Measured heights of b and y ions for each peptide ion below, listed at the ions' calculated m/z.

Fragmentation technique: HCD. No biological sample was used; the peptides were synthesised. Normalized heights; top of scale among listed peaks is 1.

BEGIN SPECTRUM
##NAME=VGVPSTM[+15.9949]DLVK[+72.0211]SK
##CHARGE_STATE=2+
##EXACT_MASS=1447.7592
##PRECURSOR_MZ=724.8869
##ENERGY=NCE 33
| Product m/z | relative abundance | Annotation |
| :--- | :--- | :--- |
| 147.113 | 0.12 | y1 |
| 157.097 | 0.14 | b2 |
| 234.145 | 0.13 | y2 |
| 256.166 | 0.07 | b3 |
| 353.218 | 0.02 | b4 |
| 434.261 | 0.20 | y3 |
| 505.265 | 0.04 | y8++ |
| 533.329 | 0.12 | y4 |
| 548.781 | 0.01 | y9++ |
| 597.308 | 1.00 | y10++ |
| 646.413 | 0.08 | y5 |
| 646.842 | 0.05 | y11++ |
| 761.440 | 0.10 | y6 |
| 908.476 | 0.10 | y7 |
| 1009.523 | 0.14 | y8 |
| 1096.555 | 0.21 | y9 |
| 1193.608 | 0.34 | y10 |
END SPECTRUM

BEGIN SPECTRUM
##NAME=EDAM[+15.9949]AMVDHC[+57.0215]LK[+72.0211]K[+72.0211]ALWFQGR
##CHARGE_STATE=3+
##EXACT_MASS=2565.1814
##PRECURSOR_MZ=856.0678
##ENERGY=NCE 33
| Product m/z | relative abundance | Annotation |
| :--- | :--- | :--- |
| 175.119 | 0.15 | y1 |
| 232.140 | 0.18 | y2 |
| 245.077 | 0.14 | b2 |
| 316.114 | 0.09 | b3 |
| 360.199 | 0.21 | y3 |
| 463.149 | 0.05 | b4 |
| 507.267 | 0.57 | y4 |
| 534.186 | 0.05 | b5 |
| 665.227 | 0.02 | b6 |
| 693.347 | 1.00 | y5 |
| 806.431 | 0.68 | y6 |
| 877.468 | 0.73 | y7 |
| 1077.584 | 0.56 | y8 |
| 1126.045 | 0.03 | y17++ |
| 1277.700 | 0.25 | y9 |
| 1390.784 | 0.18 | y10 |
END SPECTRUM

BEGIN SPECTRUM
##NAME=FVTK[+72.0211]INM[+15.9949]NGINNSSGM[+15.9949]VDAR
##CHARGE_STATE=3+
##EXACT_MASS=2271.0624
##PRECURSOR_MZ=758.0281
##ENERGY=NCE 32
| Product m/z | relative abundance | Annotation |
| :--- | :--- | :--- |
| 175.119 | 1.00 | y1 |
| 181.095 | 0.13 | y3++ |
| 246.156 | 0.55 | y2 |
| 247.144 | 0.60 | b2 |
| 348.192 | 0.12 | b3 |
| 361.183 | 0.08 | y3 |
| 419.690 | 0.03 | y8++ |
| 460.251 | 0.18 | y4 |
| 461.739 | 0.04 | b7++ |
| 548.308 | 0.12 | b4 |
| 661.392 | 0.08 | b5 |
| 664.308 | 0.10 | y6 |
| 751.340 | 0.33 | y7 |
| 838.372 | 0.39 | y8 |
| 922.470 | 0.02 | b7 |
| 952.415 | 0.11 | y9 |
| 1066.458 | 0.28 | y10 |
| 1093.535 | 0.09 | b9 |
| 1236.564 | 0.02 | y12 |
END SPECTRUM

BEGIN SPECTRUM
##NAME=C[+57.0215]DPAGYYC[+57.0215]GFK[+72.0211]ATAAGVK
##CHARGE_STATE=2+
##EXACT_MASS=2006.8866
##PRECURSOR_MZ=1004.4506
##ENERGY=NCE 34
| Product m/z | relative abundance | Annotation |
| :--- | :--- | :--- |
| 147.113 | 0.52 | y1 |
| 246.181 | 0.07 | y2 |
| 303.203 | 0.39 | y3 |
| 374.240 | 0.63 | y4 |
| 445.277 | 0.51 | y5 |
| 501.176 | 0.16 | b5 |
| 546.325 | 0.75 | y6 |
| 617.362 | 0.87 | y7 |
| 817.478 | 0.62 | y8 |
| 964.546 | 0.16 | y9 |
| 1021.568 | 1.00 | y10 |
| 1564.746 | 0.24 | y14 |
END SPECTRUM

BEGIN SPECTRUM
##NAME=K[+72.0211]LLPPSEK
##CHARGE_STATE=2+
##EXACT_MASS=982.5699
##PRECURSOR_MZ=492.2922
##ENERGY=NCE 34
| Product m/z | relative abundance | Annotation |
| :--- | :--- | :--- |
| 147.113 | 0.22 | y1 |
| 276.155 | 0.01 | y2 |
| 279.150 | 0.02 | y5++ |
| 314.207 | 0.30 | b2 |
| 363.187 | 0.04 | y3 |
| 427.292 | 0.20 | b3 |
| 460.240 | 0.20 | y4 |
| 557.293 | 1.00 | y5 |
| 670.377 | 0.36 | y6 |
| 783.461 | 0.06 | y7 |
END SPECTRUM

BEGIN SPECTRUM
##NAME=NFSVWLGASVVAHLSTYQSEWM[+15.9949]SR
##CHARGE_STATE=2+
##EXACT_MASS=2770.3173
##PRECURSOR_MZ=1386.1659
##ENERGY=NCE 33
| Product m/z | relative abundance | Annotation |
| :--- | :--- | :--- |
| 175.119 | 0.06 | y1 |
| 262.119 | 0.05 | b2 |
| 262.151 | 0.05 | y2 |
| 1368.706 | 1.00 | b13 |
| 1481.790 | 0.06 | b14 |
| 1568.822 | 0.16 | b15 |
| 1669.870 | 0.22 | b16 |
END SPECTRUM

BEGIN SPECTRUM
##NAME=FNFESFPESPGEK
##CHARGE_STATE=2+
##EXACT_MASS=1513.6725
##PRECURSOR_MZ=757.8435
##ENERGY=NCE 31
| Product m/z | relative abundance | Annotation |
| :--- | :--- | :--- |
| 147.113 | 0.38 | y1 |
| 262.119 | 1.00 | b2 |
| 276.155 | 0.10 | y2 |
| 333.177 | 0.12 | y3 |
| 372.182 | 0.10 | y7++ |
| 409.187 | 0.31 | b3 |
| 430.230 | 0.64 | y4 |
| 489.232 | 0.01 | y9++ |
| 517.262 | 0.28 | y5 |
| 625.262 | 0.01 | b5 |
| 743.357 | 0.99 | y7 |
| 890.425 | 0.23 | y8 |
| 977.457 | 0.44 | y9 |
| 1106.500 | 0.23 | y10 |
| 1253.568 | 0.18 | y11 |
| 1367.611 | 0.02 | y12 |
END SPECTRUM

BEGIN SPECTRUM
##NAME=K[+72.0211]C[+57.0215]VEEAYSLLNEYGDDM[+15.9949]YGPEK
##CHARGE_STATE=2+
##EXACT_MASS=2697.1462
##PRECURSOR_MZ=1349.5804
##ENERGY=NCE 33
| Product m/z | relative abundance | Annotation |
| :--- | :--- | :--- |
| 373.208 | 0.39 | y3 |
| 430.230 | 1.00 | y4 |
| 593.293 | 0.35 | y5 |
| 740.328 | 0.32 | y6 |
| 1027.404 | 0.27 | y9 |
| 1190.467 | 0.25 | y10 |
END SPECTRUM

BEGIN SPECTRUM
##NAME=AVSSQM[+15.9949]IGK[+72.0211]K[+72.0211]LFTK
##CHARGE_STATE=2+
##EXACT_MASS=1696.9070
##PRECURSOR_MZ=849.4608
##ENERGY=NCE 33
| Product m/z | relative abundance | Annotation |
| :--- | :--- | :--- |
| 147.113 | 0.57 | y1 |
| 171.113 | 0.38 | b2 |
| 248.160 | 0.39 | y2 |
| 258.145 | 0.62 | b3 |
| 345.177 | 0.12 | b4 |
| 395.229 | 0.50 | y3 |
| 508.313 | 0.35 | y4 |
| 708.429 | 0.39 | y5 |
| 908.545 | 0.18 | y6 |
| 965.567 | 1.00 | y7 |
| 1078.651 | 0.48 | y8 |
| 1225.686 | 0.19 | y9 |
| 1527.809 | 0.14 | y12 |
END SPECTRUM

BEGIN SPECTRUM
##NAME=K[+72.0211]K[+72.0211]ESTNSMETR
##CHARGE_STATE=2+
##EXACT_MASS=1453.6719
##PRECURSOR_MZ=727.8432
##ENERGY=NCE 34
| Product m/z | relative abundance | Annotation |
| :--- | :--- | :--- |
| 175.119 | 0.08 | y1 |
| 276.167 | 0.12 | y2 |
| 401.239 | 0.24 | b2 |
| 405.209 | 0.04 | y3 |
| 530.282 | 0.14 | b3 |
| 536.250 | 0.05 | y4 |
| 617.314 | 0.02 | b4 |
| 623.282 | 0.08 | y5 |
| 627.785 | 0.01 | y10++ |
| 718.362 | 0.02 | b5 |
| 737.325 | 0.09 | y6 |
| 838.372 | 0.14 | y7 |
| 925.404 | 0.42 | y8 |
| 1054.447 | 1.00 | y9 |
| 1254.563 | 0.26 | y10 |
END SPECTRUM

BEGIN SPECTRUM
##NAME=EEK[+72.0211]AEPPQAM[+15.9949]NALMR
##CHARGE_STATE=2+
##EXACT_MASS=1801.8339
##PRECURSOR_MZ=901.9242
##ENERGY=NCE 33
| Product m/z | relative abundance | Annotation |
| :--- | :--- | :--- |
| 175.119 | 0.35 | y1 |
| 306.159 | 0.05 | y2 |
| 459.209 | 0.29 | b3 |
| 524.257 | 0.15 | y9++ |
| 530.246 | 0.08 | b4 |
| 572.784 | 0.63 | y10++ |
| 822.396 | 0.08 | y7 |
| 1047.507 | 0.12 | y9 |
| 1144.560 | 1.00 | y10 |
| 1273.603 | 0.10 | y11 |
| 1344.640 | 0.09 | y12 |
END SPECTRUM